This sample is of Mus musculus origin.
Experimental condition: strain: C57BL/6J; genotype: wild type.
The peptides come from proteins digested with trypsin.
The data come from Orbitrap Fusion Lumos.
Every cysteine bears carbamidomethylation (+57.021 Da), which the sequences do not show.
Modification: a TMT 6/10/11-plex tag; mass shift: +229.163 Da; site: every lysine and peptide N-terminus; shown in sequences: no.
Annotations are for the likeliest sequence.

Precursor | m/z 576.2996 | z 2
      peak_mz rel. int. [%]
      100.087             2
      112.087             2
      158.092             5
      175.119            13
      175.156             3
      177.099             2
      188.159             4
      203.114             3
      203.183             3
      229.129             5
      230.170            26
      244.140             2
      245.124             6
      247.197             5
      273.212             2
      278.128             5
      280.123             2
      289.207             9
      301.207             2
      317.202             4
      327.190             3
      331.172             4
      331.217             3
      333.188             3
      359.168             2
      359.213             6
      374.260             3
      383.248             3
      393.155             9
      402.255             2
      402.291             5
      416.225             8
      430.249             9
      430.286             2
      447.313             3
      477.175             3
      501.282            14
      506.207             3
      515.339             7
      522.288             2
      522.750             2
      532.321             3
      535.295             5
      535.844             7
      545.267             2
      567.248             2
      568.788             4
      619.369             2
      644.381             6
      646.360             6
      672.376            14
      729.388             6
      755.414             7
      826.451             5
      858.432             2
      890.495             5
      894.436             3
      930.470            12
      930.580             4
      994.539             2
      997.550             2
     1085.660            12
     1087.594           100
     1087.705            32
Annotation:
y1	175.119
y3	333.188
b1	359.213
b2	430.249
b4	672.376
y1-NH3	158.092
y2-H2O	244.140
y2-NH3	245.124
y4-CH4SO	416.225
y5-CH4SO	545.267
y7-CH4SO	729.388
b5-CH4SO	755.414
b6-CH4SO	826.451
a1	331.217
a2	402.255
a3	515.339
a4	644.381
immonium R-NH3	112.087
cleaved tag	230.170
Suggested sequence: EAIEM[Oxidation]ASR
ID confidence: 98%
Modifications: oxidation on M5
Formula: C44[13C]4H83N12[15N]O17S
Calculated mass: 1150.5855 Da
Mass error: -0.8 ppm
Intensity explained: 30%
Backbone bonds with an ion: 5 of 7
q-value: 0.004
Observed mass: 1150.585 Da
Order not fixed by the main ion series: I3-E4, A6-S7